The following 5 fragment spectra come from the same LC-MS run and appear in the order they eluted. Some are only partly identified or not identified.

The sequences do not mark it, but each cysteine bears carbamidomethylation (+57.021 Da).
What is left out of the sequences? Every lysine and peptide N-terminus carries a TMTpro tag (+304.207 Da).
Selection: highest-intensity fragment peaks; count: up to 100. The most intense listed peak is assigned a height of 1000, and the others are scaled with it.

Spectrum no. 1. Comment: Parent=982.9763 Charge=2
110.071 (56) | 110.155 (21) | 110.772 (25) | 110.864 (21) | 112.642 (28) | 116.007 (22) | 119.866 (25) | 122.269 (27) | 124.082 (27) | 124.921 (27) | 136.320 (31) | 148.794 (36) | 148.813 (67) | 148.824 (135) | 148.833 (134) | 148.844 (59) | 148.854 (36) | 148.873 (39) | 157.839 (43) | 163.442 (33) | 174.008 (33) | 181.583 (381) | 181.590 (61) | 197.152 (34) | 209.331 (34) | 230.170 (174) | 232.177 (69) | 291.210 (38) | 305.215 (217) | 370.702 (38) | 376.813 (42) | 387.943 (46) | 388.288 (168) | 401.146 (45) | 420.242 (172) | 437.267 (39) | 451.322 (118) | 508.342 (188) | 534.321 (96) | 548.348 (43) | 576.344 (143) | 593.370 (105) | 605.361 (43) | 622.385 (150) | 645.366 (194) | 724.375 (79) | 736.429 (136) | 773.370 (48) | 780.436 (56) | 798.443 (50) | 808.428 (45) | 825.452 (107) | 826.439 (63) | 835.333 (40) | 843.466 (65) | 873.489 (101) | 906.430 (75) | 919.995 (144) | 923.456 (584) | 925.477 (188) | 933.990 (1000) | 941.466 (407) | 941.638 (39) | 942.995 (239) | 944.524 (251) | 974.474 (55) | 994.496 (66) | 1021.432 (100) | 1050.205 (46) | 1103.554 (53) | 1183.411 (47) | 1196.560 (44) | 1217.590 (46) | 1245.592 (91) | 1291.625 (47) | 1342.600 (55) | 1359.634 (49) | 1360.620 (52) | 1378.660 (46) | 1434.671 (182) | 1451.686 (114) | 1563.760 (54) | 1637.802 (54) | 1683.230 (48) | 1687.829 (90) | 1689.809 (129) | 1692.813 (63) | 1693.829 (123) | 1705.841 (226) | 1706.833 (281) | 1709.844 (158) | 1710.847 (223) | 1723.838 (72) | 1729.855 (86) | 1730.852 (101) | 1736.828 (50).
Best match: DRS[Phospho]YDAHNNGK
Confidence: 0.99
Molecular formula: C67[13C]14H128N21[15N]4O29P
Calculated mass: 1963.9398 Da
Bonds covered: 8 of 10
Ion assignments: 451.322 (y1), 508.342 (y2), 622.385 (y3), 736.429 (y4), 873.489 (y5), 944.524 (y6), 420.242 (b1), 576.344 (b2), 1021.432 (b5), 605.361 (y3-NH3), 724.375 (y10-H3PO4++), 645.366 (b3-H3PO4), 808.428 (b4-H3PO4), 923.456 (b5-H3PO4), 994.496 (b6-H3PO4), 1245.592 (b8-H3PO4), 1359.634 (b9-H3PO4), 548.348 (a2), 933.990 (parent-H3PO4++), 974.474 (parent-NH3++), 110.071 (imm. H), 305.215 (whole tag)

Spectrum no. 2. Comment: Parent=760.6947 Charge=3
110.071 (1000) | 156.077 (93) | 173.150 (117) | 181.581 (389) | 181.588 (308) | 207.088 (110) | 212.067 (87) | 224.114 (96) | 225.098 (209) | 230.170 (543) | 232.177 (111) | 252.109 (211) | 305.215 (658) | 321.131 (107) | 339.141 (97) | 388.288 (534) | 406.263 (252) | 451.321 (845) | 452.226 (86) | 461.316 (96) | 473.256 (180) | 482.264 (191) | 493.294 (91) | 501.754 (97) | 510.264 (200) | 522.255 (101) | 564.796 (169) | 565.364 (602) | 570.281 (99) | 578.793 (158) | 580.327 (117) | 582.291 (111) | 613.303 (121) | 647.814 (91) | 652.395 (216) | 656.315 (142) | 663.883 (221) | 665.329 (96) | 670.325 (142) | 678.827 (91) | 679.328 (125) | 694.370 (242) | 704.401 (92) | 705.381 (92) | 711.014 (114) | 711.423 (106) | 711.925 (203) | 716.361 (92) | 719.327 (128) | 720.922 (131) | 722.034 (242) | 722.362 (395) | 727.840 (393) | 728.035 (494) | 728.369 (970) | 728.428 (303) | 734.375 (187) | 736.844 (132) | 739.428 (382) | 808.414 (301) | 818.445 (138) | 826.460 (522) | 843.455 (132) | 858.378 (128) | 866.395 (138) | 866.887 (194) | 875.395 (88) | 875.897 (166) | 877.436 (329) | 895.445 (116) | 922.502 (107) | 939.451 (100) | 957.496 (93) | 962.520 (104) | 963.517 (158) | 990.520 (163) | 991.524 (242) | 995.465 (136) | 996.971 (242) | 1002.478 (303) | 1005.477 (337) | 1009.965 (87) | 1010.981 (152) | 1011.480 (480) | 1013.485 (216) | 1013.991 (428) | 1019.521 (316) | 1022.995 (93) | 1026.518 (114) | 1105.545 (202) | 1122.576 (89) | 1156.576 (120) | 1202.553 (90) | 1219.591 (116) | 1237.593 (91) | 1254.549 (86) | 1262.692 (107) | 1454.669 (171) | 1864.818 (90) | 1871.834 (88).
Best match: RENNSNHS[Phospho]NDYNK
Confidence: 0.99
Molecular formula: C78[13C]14H145N26[15N]4O35P
Calculated mass: 2279.0577 Da
Bonds covered: 10 of 12
Ion assignments: 451.321 (y1), 565.364 (y2), 728.428 (y3), 843.455 (y4), 957.496 (y5), 461.316 (b1), 704.401 (b3), 818.445 (b4), 1019.521 (b6), 510.264 (b6++), 1156.576 (b7), 578.793 (b7++), 1026.518 (y6-H3PO4), 582.291 (y7-H3PO4++), 501.754 (b6-NH3++), 570.281 (b7-NH3++), 613.303 (b8-H3PO4++), 670.325 (b9-H3PO4++), 1454.669 (b10-H3PO4), 727.840 (b10-H3PO4++), 866.395 (b12-H3PO4++), 991.524 (a6), 728.035 (parent-H3PO4+++), 321.131 (int(SNH-H2O)), 339.141 (int(SNH)), 110.071 (imm. H), 305.215 (whole tag), 728.369 (parent-H3PO4+++ iso1)

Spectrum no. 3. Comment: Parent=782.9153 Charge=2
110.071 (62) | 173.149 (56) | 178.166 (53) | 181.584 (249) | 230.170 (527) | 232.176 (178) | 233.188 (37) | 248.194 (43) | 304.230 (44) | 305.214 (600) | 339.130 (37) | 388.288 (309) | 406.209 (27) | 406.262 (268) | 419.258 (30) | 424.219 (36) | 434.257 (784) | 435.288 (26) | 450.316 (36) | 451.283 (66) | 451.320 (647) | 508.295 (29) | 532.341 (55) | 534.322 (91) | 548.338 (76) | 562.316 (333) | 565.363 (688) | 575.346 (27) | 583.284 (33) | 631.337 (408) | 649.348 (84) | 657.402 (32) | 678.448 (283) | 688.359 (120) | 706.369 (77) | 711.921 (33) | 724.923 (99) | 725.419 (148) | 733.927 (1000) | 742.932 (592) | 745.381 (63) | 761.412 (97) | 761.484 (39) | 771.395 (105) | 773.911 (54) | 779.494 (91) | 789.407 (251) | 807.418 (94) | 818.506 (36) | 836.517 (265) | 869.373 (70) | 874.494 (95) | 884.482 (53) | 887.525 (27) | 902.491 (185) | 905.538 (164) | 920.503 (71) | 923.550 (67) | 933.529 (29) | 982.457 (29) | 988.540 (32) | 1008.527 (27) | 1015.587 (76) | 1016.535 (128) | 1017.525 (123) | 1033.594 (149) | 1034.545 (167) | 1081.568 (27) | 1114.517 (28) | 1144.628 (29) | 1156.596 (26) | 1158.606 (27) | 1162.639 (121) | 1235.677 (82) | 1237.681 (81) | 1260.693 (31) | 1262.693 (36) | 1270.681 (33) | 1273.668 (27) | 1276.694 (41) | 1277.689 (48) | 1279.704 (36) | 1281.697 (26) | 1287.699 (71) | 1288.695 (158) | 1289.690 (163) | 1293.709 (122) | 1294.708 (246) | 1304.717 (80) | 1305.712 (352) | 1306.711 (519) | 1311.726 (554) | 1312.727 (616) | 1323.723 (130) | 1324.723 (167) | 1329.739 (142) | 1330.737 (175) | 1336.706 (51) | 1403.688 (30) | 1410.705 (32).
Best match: EQS[Phospho]GTINK
Confidence: 0.95
Molecular formula: C51[13C]14H112N13[15N]4O24P
Calculated mass: 1563.8155 Da
Bonds covered: 7 of 7
Ion assignments: 451.320 (y1), 565.363 (y2), 678.448 (y3), 779.494 (y4), 836.517 (y5), 434.257 (b1), 562.316 (b2), 1114.517 (b7), 548.338 (y2-NH3), 761.484 (y4-H2O), 818.506 (y5-H2O), 905.538 (y6-H3PO4), 1033.594 (y7-H3PO4), 631.337 (b3-H3PO4), 688.359 (b4-H3PO4), 789.407 (b5-H3PO4), 869.373 (b5-H2O), 902.491 (b6-H3PO4), 982.457 (b6-H2O), 1016.535 (b7-H3PO4), 406.262 (a1), 534.322 (a2), 733.927 (parent-H3PO4++), 773.911 (parent-H2O++), 305.214 (whole tag)

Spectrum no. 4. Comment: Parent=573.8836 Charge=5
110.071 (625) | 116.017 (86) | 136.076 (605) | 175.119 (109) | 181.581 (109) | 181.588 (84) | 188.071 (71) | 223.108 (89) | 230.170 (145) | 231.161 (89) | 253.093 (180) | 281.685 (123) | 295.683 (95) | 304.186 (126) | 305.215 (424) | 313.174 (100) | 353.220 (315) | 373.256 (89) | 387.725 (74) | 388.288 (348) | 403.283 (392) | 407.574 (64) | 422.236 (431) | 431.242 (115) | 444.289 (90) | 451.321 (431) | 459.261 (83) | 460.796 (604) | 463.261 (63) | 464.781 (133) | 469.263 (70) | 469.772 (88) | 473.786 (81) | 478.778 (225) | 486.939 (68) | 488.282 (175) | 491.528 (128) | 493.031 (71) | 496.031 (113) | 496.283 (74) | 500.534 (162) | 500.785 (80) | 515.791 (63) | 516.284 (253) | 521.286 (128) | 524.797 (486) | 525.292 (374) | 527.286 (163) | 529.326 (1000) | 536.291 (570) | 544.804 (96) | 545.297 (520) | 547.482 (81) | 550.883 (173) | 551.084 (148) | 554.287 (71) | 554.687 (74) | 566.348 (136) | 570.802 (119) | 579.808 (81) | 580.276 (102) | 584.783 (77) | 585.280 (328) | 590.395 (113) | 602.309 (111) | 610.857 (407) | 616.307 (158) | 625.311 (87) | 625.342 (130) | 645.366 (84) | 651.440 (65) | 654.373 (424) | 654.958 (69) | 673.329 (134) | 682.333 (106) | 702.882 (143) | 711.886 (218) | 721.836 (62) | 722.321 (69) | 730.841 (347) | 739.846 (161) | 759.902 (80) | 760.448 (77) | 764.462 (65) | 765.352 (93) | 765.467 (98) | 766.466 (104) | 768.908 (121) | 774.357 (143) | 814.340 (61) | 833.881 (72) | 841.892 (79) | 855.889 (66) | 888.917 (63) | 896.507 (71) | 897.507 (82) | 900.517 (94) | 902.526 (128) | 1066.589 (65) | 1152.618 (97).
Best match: REPSS[Phospho]IDCNDSYHDVVRK
Confidence: 0.95
Molecular formula: C105[13C]14H192N31[15N]4O42PS
Calculated mass: 2864.3774 Da
Bonds covered: 12 of 17
Ion assignments: 451.321 (y1), 403.283 (y4++), 460.796 (y5++), 529.326 (y6++), 353.220 (y6+++), 610.857 (y7++), 407.574 (y7+++), 654.373 (y8++), 711.886 (y9++), 768.908 (y10++), 231.161 (b1++), 295.683 (b2++), 387.725 (b4++), 585.280 (b7++), 722.321 (b9++), 590.395 (y2-NH3), 645.366 (y8-H2O++), 702.882 (y9-H2O++), 759.902 (y10-H2O++), 422.236 (b5-H3PO4++), 478.778 (b6-H3PO4++), 536.291 (b7-H3PO4++), 616.307 (b8-H3PO4++), 673.329 (b9-H3PO4++), 730.841 (b10-H3PO4++), 774.357 (b11-H3PO4++), 814.340 (b11-H2O++), 855.889 (b12-H3PO4++), 554.287 (parent-H3PO4^5), 253.093 (int(HD)), 110.071 (imm. H), 136.076 (imm. Y), 305.215 (whole tag)

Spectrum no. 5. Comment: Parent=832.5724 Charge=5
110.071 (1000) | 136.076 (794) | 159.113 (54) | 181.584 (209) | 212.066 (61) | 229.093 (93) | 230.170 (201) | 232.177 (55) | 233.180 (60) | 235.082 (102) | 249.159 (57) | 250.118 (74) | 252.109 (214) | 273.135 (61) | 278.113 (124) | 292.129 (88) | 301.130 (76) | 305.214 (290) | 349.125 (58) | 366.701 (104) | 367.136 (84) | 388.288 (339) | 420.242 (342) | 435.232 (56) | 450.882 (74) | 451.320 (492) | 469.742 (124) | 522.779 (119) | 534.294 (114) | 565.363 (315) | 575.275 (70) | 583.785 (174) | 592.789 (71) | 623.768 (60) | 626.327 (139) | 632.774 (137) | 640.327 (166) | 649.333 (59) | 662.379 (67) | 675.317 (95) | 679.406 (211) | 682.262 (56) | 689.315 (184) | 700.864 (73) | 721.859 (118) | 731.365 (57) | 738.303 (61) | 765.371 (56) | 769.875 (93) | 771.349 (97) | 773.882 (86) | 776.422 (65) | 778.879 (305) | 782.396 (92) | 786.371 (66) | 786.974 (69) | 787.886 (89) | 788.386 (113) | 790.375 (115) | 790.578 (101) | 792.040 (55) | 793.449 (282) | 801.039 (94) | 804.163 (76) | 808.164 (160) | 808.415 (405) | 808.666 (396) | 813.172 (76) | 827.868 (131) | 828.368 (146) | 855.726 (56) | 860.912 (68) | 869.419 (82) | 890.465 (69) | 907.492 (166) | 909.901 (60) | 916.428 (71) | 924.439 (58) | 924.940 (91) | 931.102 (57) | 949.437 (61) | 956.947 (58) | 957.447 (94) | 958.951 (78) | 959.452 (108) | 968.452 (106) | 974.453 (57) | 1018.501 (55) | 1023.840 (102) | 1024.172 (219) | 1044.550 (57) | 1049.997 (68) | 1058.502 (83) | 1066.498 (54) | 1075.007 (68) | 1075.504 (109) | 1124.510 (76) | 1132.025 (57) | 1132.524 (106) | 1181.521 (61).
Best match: DSS[Phospho]RHS[Phospho]NNIYNYQSVDNHYINEHNNNNK
Confidence: 0.45
Not ruled out: DS[Phospho]SRHS[Phospho]NNIYNYQSVDNHYINEHNNNNK - 0.45
Ion assignments under the best match: 451.320 (y1), 565.363 (y2), 679.406 (y3), 793.449 (y4), 907.492 (y5), 1044.550 (y6), 522.779 (y6++), 700.864 (y9++), 782.396 (y10++), 1058.502 (y15++), 420.242 (b1), 738.303 (b9++), 662.379 (y3-NH3), 776.422 (y4-NH3), 890.465 (y5-NH3), 773.882 (y10-NH3++), 956.947 (y13-NH3++), 1049.997 (y15-NH3++), 366.701 (b4-H3PO4++), 435.232 (b5-H3PO4++), 632.774 (b8-H3PO4++), 689.315 (b9-H3PO4++), 827.868 (b11-H3PO4++), 367.136 (int(DNH)), 110.071 (imm. H), 136.076 (imm. Y), 305.214 (whole tag), 828.368 (b11-H3PO4++ iso1), 957.447 (y13-NH3++ iso1)

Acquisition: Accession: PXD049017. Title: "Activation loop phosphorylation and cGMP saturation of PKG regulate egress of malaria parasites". The biological source of the sample is Plasmodium falciparum 3D7. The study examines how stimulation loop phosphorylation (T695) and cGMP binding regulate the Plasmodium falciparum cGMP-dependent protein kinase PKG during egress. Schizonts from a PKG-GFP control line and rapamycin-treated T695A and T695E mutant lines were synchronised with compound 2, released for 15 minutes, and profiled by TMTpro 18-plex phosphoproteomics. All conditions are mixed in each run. Saponin-lysed schizonts, urea extraction, LysC/trypsin digestion, TMTpro 18-plex labelling, SMOAC (TiO2 and Fe-NTA) phosphopeptide enrichment, high-pH reversed-phase fractionation; nanoLC on 50 cm EASY-Spray column, Orbitrap DDA with HCD MS2 and SPS MS3. The peptides come from proteins digested with trypsin. Acquired on Orbitrap Eclipse with HCD.